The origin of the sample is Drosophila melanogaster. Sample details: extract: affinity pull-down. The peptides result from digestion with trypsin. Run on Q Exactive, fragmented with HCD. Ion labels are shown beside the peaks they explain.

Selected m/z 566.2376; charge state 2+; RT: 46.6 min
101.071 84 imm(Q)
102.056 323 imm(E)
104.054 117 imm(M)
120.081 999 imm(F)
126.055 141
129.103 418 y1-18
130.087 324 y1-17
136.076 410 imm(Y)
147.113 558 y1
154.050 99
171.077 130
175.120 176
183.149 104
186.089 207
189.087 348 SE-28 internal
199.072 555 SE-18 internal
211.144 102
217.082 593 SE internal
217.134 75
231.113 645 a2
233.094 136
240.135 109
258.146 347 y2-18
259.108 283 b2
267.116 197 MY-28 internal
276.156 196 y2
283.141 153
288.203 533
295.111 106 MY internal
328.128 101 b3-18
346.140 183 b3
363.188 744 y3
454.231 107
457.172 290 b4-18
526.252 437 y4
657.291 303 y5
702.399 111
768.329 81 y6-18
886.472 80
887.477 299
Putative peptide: (-17.03)-QFSEMYSEK 99%
Modified residues: cyclisation to pyroglutamate on the N-terminus | Calculated monoisotopic mass: 1130.4590 Da | Share of listed intensity explained: 77% | Bond coverage: 7 of 8 | Organism: Drosophila melanogaster | Measured neutral mass: 1130.461 Da